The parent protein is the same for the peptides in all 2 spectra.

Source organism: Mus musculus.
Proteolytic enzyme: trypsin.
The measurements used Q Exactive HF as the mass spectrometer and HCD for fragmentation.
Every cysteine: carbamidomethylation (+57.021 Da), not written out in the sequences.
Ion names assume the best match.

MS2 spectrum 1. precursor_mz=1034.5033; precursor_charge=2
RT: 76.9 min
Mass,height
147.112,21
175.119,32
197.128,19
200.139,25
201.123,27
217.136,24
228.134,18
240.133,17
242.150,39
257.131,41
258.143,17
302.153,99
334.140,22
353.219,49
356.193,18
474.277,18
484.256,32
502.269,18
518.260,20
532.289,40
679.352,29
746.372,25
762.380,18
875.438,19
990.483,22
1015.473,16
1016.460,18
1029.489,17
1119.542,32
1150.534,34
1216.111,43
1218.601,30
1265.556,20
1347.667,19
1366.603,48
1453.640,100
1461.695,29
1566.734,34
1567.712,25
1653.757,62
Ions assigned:
147.112 y1
201.123 internal IS
302.153 b3
474.277 a5
484.256 b5-H2O
502.269 b5
532.289 y4
679.352 y5
1015.473 b10-H2O
1150.534 y9
1265.556 y10
1366.603 y11
1453.640 y12
1566.734 y13
1653.757 y14
Peptide matches: {"GLMISLSTDDPMQFHFTK": "high, 90%"}

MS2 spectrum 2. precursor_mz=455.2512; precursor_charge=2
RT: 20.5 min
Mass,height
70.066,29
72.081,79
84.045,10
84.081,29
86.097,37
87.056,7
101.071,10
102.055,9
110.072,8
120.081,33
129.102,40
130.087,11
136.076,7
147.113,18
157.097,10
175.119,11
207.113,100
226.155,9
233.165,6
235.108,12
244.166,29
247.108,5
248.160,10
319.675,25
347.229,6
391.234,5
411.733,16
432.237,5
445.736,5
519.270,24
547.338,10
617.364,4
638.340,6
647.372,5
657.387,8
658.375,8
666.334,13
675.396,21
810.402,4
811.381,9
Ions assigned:
70.066 imm. P
84.045 imm. Q-NH3
84.081 imm. K-NH3
101.071 imm. Q
120.081 imm. F
129.102 y1-H2O
130.087 y1-NH3
147.113 y1
207.113 a2
226.155 y2-H2O
235.108 b2
244.166 y2
391.234 y3
411.733 y6^2+
432.237 internal FQR
519.270 b4
547.338 y4
638.340 a5
658.375 y5-NH3
666.334 b5
675.396 y5
Peptide matches: {"SFQRFPK": "very high, 99%"}

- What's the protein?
  AMP deaminase 1 (Ampd1, Q3V1D3).

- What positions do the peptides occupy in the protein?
  SFQRFPK (152-158), GLMISLSTDDPMQFHFTK (639-656).

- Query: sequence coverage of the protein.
  The sequence coverage is 25 of 745 residues, equal to 3%.